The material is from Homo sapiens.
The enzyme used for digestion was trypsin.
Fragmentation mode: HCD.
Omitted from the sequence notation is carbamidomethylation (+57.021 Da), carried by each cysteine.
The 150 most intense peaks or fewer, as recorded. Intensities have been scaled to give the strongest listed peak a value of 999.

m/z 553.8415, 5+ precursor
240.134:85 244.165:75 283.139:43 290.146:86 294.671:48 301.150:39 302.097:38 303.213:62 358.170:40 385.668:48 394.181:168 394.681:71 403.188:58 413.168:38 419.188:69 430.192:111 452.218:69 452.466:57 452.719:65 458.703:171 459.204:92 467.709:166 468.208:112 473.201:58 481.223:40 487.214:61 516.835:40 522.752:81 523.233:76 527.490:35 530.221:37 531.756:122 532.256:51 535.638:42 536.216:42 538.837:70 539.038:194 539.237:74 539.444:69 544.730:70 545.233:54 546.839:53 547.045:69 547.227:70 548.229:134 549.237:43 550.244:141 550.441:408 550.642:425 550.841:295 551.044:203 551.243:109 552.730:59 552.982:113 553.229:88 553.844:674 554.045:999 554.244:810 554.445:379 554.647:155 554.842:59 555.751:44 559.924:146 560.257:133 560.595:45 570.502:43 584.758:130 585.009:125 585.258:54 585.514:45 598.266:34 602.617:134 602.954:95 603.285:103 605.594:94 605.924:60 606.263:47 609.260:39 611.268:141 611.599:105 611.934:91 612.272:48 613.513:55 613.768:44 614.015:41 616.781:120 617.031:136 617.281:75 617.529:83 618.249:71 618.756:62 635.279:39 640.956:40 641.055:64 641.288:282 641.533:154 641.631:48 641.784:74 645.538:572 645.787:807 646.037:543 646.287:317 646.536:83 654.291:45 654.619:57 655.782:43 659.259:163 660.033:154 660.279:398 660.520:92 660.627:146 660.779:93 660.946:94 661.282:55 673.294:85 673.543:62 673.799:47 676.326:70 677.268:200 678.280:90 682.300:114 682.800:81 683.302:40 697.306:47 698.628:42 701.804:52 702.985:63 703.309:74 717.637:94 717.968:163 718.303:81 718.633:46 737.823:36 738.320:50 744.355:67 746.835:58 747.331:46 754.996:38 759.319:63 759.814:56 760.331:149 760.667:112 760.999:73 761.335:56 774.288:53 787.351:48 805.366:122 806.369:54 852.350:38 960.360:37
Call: KGEDGKGN(+0.98)GEDGKEKGEDEKEEEDR
P(correct): 90%
Modifications: deamidation on N8
Molecular formula: C108H173N33O52
Theoretical neutral mass: 2764.1907 Da
Intensity explained: 52%
Organism: Homo sapiens
Order not shown by the fragments: K1-D4, G9-E10, G12-E14, G16-D18, D24-R25
Peak assignments:
mz,ion
290.146,y2
419.188,y3
548.229,y4
677.268,y5
805.366,y6
403.188,y6 2+
467.709,y7 2+
618.249,y10 2+
682.300,y11 2+
559.924,y14 3+
598.266,y15 3+
660.279,y17 3+
698.628,y18 3+
717.637,y19 3+
760.331,y20 3+
430.192,b4
487.214,b5
787.351,b8
394.181,b8 2+
544.730,b11 2+
701.804,b14 2+
611.268,b18 3+
530.221,y4-H2O
659.259,y5-H2O
458.703,y7-H2O 2+
673.294,y11-H2O 2+
737.823,y12-H2O 2+
413.168,b4-NH3
385.668,b8-NH3 2+
536.216,b11-NH3 2+
550.244,precursor-H2O 5+
550.441,precursor-NH3 5+
553.844,precursor 5+
301.150,internal-DGK
302.097,internal-GED
358.170,internal-DGKG
394.681,b8 2+ M+1
459.204,y7-H2O 2+ M+1
468.208,y7 2+ M+1
545.233,b11 2+ M+1
549.237,y4 M+1
550.642,precursor-NH3 5+ M+1
550.841,precursor-NH3 5+ M+2
551.044,precursor-NH3 5+ M+3
554.045,precursor 5+ M+1
554.244,precursor 5+ M+2
554.445,precursor 5+ M+3
560.257,y14 3+ M+1
560.595,y14 3+ M+2
611.599,b18 3+ M+1
611.934,b18 3+ M+2
612.272,b18 3+ M+3
673.799,y11-H2O 2+ M+1
682.800,y11 2+ M+1
683.302,y11 2+ M+2
717.968,y19 3+ M+1
718.303,y19 3+ M+2
718.633,y19 3+ M+3
738.320,y12-H2O 2+ M+1
760.667,y20 3+ M+1
760.999,y20 3+ M+2
761.335,y20 3+ M+3
806.369,y6 M+1